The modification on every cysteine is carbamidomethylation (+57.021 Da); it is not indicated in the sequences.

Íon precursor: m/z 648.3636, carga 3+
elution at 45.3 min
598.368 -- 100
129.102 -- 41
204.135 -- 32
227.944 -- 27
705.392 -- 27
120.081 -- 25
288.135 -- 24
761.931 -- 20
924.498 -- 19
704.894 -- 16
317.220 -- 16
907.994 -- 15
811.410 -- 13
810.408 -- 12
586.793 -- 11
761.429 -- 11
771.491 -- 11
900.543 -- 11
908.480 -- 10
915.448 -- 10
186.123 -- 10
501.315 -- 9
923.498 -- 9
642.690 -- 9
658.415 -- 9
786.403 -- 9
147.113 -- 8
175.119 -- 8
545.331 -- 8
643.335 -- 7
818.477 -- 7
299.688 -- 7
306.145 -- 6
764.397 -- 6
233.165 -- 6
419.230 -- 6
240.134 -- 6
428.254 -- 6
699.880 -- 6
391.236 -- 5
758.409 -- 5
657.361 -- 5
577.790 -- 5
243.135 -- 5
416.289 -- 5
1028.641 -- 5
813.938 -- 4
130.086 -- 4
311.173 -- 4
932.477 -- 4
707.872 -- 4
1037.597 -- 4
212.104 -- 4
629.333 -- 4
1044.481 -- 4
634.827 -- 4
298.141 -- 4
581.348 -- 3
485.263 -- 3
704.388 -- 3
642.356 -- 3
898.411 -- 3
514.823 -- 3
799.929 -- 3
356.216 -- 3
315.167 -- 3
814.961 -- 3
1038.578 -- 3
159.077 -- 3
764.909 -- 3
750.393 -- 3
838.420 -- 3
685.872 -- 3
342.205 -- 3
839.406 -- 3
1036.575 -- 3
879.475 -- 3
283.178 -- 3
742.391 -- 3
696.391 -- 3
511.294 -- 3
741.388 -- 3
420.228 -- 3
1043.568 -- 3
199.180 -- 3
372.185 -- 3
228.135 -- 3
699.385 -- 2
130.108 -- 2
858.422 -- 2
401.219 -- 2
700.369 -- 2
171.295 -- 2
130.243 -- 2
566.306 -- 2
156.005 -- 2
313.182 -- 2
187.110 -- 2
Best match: KGELTQEEKELLEVIGK - 99%
Calculated monoisotopic mass: 1942.0623 Da
Precursor mass error: +3.4 ppm
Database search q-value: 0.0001
Species: Mus musculus
Neutral mass: 1942.069 Da
Fragment matches:
129.102: y1-H2O
130.086: y1-NH3
130.108: y1-H2O isotope
147.113: y1
186.123: b2
187.110: y2-NH3
204.135: y2
298.141: b3-NH3
315.167: b3
317.220: y3
342.205: int(LEV)
416.289: y4
428.254: b4
485.263: int(ELLE)
511.294: b5-H2O
514.823: y9 2+
545.331: y5
577.790: b10-H2O 2+
586.793: b10 2+
634.827: b11-NH3 2+
642.356: precursor-H2O 3+
642.690: precursor-NH3 3+
643.335: b11 2+
657.361: b6
658.415: y6
699.385: y12-NH3 2+
699.880: b12 2+
758.409: y13 2+
764.397: b13 2+
771.491: y7
786.403: b7
813.938: b14 2+
814.961: y14 2+
879.475: y15 2+
898.411: b8-NH3
900.543: y8
907.994: y16 2+
915.448: b8
1028.641: y9

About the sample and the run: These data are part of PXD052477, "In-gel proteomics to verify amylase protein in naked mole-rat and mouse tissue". The study's record names Mus musculus and Heterocephalus glaber. Sample conditions: extract: in-gel tryptic digest. The peptides come from proteins digested with trypsin. Fragmentation by HCD; spectra measured on Orbitrap Exploris 480.